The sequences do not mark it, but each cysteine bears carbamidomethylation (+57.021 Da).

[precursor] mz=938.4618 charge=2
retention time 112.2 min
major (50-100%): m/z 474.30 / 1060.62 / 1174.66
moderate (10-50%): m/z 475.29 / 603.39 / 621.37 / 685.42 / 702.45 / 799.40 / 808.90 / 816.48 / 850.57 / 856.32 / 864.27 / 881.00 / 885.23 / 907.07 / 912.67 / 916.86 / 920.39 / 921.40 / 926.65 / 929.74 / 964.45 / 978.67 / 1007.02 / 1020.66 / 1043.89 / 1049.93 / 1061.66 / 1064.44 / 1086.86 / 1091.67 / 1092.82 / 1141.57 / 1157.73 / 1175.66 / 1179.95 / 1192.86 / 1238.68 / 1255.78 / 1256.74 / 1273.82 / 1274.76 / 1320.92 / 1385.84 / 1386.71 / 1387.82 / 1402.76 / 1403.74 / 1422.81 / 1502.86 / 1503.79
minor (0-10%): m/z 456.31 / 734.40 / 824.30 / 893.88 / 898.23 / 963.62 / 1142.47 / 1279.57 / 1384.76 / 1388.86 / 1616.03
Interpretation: M(+15.99)ILDNVNPNDLFPTEK (99%)
Formula: C82H130N20O28S | Share of listed intensity explained: 55% | Backbone bonds with an ion: 8 of 15 | Species: Staphylococcus aureus | Observed mass: 1874.909 Da | Residues whose order the peaks leave open: M1-L3, D4-N5, N9-D10, P13-K16
Peak assignments: 474.30 y4 | 621.37 y5 +F | 734.40 y6 +L | 963.62 y8 +ND | 1060.62 y9 +P | 1174.66 y10 +N | 1273.82 y11 +V | 1502.86 y13 +DN | 603.39 b5 | 702.45 b6 +V | 816.48 b7 +N | 1402.76 b12 | 456.31 y4-18 | 685.42 b6-17 | 799.40 b7-17 | 1238.68 b11-17 | 1384.76 b12-18 | 1255.78 b11 or y11-18 | 929.74 precursor-18(2+) | 475.29 y4 isotope | 1061.66 y9 isotope | 1175.66 y10 isotope | 1274.76 y11 isotope | 1403.74 b12 isotope | 1503.79 y13 isotope

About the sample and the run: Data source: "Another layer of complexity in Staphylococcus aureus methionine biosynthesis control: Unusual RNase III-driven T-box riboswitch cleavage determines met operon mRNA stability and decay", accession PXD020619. Origin (species): Staphylococcus aureus subsp. aureus str. Newman. Proteins were proteolysed with trypsin. Fragmentation was carried out by CID. The fragment scans are low resolution (about ±0.5 m/z).